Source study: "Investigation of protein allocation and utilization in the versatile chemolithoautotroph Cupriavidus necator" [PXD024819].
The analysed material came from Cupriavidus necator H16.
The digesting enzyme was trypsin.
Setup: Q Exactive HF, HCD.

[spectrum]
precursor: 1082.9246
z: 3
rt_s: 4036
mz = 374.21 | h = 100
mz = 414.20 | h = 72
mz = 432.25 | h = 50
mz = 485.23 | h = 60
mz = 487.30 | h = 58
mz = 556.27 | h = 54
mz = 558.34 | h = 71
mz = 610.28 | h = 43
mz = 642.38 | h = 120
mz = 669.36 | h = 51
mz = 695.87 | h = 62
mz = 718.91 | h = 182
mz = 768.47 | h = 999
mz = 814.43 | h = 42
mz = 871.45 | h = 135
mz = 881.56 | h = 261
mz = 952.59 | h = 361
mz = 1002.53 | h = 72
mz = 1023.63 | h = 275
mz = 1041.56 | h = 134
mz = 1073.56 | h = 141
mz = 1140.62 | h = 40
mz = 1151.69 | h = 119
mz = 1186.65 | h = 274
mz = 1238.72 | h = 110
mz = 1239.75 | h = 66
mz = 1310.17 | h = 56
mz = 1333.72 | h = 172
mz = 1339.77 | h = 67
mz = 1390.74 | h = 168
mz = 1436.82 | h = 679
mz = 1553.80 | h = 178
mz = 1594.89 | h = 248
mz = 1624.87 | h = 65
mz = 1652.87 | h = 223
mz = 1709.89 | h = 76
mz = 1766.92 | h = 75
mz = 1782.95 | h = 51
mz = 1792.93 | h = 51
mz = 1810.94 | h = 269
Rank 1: LIEEDRVFALFGYVGTPTSQAALPLAIQAR [0.99]
Chemical formula: C149H236N38O43
Share of listed intensity explained: 87%
Protein's organism: Cupriavidus necator
Measured neutral mass: 3245.752 Da
Labelled peaks: y7 at 768.47 | y14 at 1436.82 | y9 at 952.59 | y10 at 1023.63 | b10 at 1186.65 | b16 at 1810.94 | y8 at 881.56 | y16 at 1594.89 | b14 at 1652.87 | y14++ at 718.91 | b13 at 1553.80 | b11 at 1333.72 | b12 at 1390.74 | b9 at 1073.56 | y11 at 1151.69 | y12 at 1238.72 | y3 at 374.21 | b15 at 1709.89 | PTSQ internal at 414.20 | b8 at 1002.53 | y5 at 558.34 | y13 at 1339.77 | a14 at 1624.87 | b12++ at 695.87 | PTSQA internal at 485.23 | y4 at 487.30 | PTSQAA internal at 556.27 | a16 at 1782.95 | b16-H2O at 1792.93